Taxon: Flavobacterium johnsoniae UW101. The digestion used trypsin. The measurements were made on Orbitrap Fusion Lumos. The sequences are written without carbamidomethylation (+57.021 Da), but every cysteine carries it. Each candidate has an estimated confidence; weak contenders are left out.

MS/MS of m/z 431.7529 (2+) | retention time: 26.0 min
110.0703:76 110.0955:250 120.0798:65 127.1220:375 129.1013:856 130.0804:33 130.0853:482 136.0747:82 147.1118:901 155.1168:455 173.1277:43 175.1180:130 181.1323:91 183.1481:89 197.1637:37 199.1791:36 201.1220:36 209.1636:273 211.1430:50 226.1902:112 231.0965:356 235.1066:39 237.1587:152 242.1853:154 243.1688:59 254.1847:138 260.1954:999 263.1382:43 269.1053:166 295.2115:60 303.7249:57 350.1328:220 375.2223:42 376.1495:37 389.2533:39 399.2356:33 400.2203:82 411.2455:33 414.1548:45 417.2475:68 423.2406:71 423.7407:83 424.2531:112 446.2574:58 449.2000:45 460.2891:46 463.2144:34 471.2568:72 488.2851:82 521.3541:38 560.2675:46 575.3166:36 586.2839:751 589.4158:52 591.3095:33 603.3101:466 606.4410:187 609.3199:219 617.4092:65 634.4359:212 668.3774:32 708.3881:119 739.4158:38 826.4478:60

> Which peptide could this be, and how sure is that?
* (+26)-KVYADLK - 0.90

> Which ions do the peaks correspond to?
127.1220 -> a1, 129.1013 -> y1-H2O, 130.0853 -> y1-NH3, 136.0747 -> imm. Y, 147.1118 -> y1, 155.1168 -> b1, 226.1902 -> a2, 235.1066 -> int YA, 237.1587 -> b2-NH3, 242.1853 -> y2-H2O, 243.1688 -> y2-NH3, 254.1847 -> b2, 260.1954 -> y2, 263.1382 -> int VY, 350.1328 -> int YAD, 375.2223 -> y3, 389.2533 -> a3, 399.2356 -> b3-H2O, 400.2203 -> b3-NH3, 417.2475 -> b3, 423.2406 -> precursor-NH3^2, 446.2574 -> y4, 449.2000 -> int VYAD, 460.2891 -> a4, 463.2144 -> int YADL, 471.2568 -> b4-NH3, 488.2851 -> b4, 575.3166 -> a5, 586.2839 -> b5-NH3, 591.3095 -> y5-H2O, 603.3101 -> b5, 609.3199 -> y5, 708.3881 -> y6

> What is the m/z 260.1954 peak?
It is y2 at m/z 260.1954: the last 2 residues (LK), charge 1+.

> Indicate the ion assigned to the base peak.
The ion observed at m/z 260.1954 is y2. It represents the last 2 residues (LK), charge 1+.

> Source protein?
Large ribosomal subunit protein uL29 (rpmC, A5FMZ2), residues 23 to 29.

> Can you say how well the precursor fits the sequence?
theoretical_mz=431.7553; error=-5.5 ppm.